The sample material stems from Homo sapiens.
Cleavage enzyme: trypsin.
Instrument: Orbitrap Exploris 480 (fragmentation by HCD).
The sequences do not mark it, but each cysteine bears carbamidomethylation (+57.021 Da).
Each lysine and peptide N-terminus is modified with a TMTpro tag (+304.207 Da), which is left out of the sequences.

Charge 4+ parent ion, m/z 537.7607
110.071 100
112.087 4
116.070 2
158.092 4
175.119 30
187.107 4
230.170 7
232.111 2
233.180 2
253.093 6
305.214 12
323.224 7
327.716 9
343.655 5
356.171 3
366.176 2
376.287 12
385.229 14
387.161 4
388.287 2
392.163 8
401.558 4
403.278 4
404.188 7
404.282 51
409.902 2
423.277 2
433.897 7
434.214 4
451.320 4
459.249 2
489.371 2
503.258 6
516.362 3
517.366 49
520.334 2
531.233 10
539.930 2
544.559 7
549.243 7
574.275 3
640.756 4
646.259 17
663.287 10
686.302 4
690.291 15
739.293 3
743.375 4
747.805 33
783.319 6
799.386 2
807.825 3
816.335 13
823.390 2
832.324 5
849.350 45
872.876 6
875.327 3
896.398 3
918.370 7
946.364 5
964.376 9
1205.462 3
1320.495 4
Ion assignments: 175.119 (y_1 +R); 404.188 (y_3 +ND); 503.258 (y_4 +V); 663.287 (y_5 +C); 849.350 (y_7 +GE); 964.376 (y_8 +N(deam)); 640.756 (y_10 2+ +CR); 690.291 (y_11 2+ +V); 747.805 (y_12 2+ +D); 816.335 (y_13 2+ +H); 544.559 (y_13 3+); 872.876 (y_14 2+ +I); 404.282 (b_1 +V); 517.366 (b_2 +I); 327.716 (b_3 2+ +H); 385.229 (b_4 2+ +D); 433.897 (b_8 3+); 743.375 (b_10 2+ +GE); 823.390 (b_11 2+ +C); 158.092 (y_1-NH3); 387.161 (y_3-NH3); 646.259 (y_5-NH3); 832.324 (y_7-NH3); 946.364 (y_8-H2O); 739.293 (y_12-NH3 2+); 807.825 (y_13-NH3 2+); 376.287 (a_1); 489.371 (a_2); 253.093 (HD internal); 366.176 (IHD internal); 531.233 (DVCR internal); 110.071 (imm. H); 112.087 (imm. R-NH3); 305.214 (tag ion)
Peptide candidates: {"VIHDVCRN(deam)GECVNDR": 0.99}
Mods: deamidation on N8 | Molecular formula: C80[13C]7H143N27[15N]2O30S2 | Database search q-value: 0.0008 | Protein's organism: Homo sapiens | Neutral mass: 2147.014 Da | Residues the ladder does not order: C6-R7, G9-E10, N13-D14